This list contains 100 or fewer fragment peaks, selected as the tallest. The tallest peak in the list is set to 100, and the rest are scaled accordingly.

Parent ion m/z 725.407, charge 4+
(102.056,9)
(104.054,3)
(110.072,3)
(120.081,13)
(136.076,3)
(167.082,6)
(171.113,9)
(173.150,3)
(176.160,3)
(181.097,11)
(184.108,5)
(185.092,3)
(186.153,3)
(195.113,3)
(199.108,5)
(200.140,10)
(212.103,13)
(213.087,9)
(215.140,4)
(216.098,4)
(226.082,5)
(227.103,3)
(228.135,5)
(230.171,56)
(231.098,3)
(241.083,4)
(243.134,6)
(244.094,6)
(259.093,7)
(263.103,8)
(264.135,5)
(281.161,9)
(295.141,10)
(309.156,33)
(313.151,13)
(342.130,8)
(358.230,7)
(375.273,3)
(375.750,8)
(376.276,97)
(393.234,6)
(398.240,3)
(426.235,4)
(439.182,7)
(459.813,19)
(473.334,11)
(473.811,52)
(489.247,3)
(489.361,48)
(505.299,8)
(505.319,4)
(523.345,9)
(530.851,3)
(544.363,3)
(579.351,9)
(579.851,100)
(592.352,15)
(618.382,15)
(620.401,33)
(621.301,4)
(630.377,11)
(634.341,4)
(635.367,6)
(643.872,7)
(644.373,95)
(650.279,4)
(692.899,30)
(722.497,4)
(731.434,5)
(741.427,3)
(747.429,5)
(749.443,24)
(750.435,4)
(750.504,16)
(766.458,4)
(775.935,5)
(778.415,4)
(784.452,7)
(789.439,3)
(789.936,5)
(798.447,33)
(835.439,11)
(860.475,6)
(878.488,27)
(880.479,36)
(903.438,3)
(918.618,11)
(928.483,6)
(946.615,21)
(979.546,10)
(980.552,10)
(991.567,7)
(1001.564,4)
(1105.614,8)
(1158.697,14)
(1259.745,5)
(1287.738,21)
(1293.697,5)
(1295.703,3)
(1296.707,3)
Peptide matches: {"[TMT6plex]-YK[TMT6plex]PVPDEPPNPTNIEEMLK[TMT6plex]": 0.99}
Modifications: a TMT 6/10/11-plex tag on the N-terminus, a TMT 6/10/11-plex tag on K2 and a TMT 6/10/11-plex tag on K19
Chemical formula: C123[13C]12H215N26[15N]3O38S
Calculated mass: 2897.5817 Da
Intensity explained: 74%
Backbone bonds with an ion: 15 of 18
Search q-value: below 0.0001
From protein: Tropomodulin-4 (Tmod4, Q9JLH8)
Location: 170-188
Species: Mus musculus
Residues the ladder does not order: P3-V4, P5-D6, P11-T12
Annotated peaks: 102.06 = imm E; 104.05 = imm M; 136.08 = imm Y; 171.11 = PT-CO internal; 181.10 = PT-H2O internal; 184.11 = PN-CO internal; 185.09 = PD-CO internal; 195.11 = PP internal; 199.11 = PT internal; 200.14 = NI-CO internal; 212.10 = PN internal; 213.09 = PD internal; 215.14 = IE-CO internal; 216.10 = TN internal; 227.10 = EP internal; 228.14 = NI internal; 230.17 = whole tag; 231.10 = EE-CO internal; 241.08 = EE-H2O internal; 243.13 = IE internal; 259.09 = EE internal; 295.14 = NPT-H2O internal; 309.16 = PPN internal; 313.15 = NPT internal; 342.13 = PDE internal; 375.75 = b2 2+; 376.28 = y1; 393.23 = b1; 426.24 = PTNI internal; 439.18 = PDEP internal; 473.81 = b4 2+; 489.36 = y2; 579.85 = b6 2+; 620.40 = y3; 621.30 = PPNPTN internal; 635.37 = b7-H2O 2+; 644.37 = b7 2+; 650.28 = PDEPPN internal; 692.90 = b8 2+; 722.50 = a2; 731.43 = y4-H2O; 741.43 = b9 2+; 749.44 = y4; 789.44 = b10-H2O 2+; 789.94 = b10-NH3 2+; 798.45 = b10 2+; 860.48 = y5-H2O; 878.49 = y5; 918.62 = a4; 946.62 = b4; 991.57 = y6; 1105.61 = y7; 1158.70 = b6; 1259.75 = a7; 1287.74 = b7

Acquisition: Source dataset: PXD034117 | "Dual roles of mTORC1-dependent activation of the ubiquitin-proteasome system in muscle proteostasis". Organism of origin: Mus musculus. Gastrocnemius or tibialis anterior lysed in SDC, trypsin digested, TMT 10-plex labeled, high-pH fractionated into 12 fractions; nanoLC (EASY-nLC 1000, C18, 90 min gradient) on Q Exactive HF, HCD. Conditions of this sample: material: skeletal muscle. The digestion used trypsin. The instrument in this experiment was Q Exactive HF.